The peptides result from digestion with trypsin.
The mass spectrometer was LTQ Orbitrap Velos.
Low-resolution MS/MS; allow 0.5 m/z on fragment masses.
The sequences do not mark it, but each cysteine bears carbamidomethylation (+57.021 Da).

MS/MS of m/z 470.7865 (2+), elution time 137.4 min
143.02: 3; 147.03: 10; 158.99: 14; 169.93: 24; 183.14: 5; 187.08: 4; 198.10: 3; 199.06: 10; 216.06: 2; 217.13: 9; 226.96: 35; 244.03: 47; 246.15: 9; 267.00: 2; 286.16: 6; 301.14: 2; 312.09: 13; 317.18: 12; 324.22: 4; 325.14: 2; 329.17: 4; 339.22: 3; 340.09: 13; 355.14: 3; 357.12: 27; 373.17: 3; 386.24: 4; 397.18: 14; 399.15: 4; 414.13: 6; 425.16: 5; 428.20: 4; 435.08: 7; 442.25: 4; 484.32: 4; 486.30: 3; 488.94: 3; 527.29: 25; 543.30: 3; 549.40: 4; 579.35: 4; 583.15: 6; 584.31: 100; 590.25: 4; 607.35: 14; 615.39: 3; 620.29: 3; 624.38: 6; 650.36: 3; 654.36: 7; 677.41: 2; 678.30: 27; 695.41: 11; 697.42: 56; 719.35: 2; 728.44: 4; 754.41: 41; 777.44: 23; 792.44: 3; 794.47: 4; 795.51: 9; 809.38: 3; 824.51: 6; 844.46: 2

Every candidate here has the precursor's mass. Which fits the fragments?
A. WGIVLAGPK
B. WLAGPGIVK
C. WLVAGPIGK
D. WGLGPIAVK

Candidate D: WGLGPIAVK.

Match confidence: 99%
Peak assignments: 147.03 y1 +K | 246.15 y2 +V | 317.18 y3 +A | 527.29 y5 +PI | 584.31 y6 +G | 697.42 y7 +L | 754.41 y8 +G | 244.03 b2 +WG | 357.12 b3 +L | 414.13 b4 +G | 624.38 b6 +PI | 695.41 b7 +A | 794.47 b8 +V | 339.22 b3-H2O | 677.41 b7-H2O | 216.06 a2 | 329.17 a3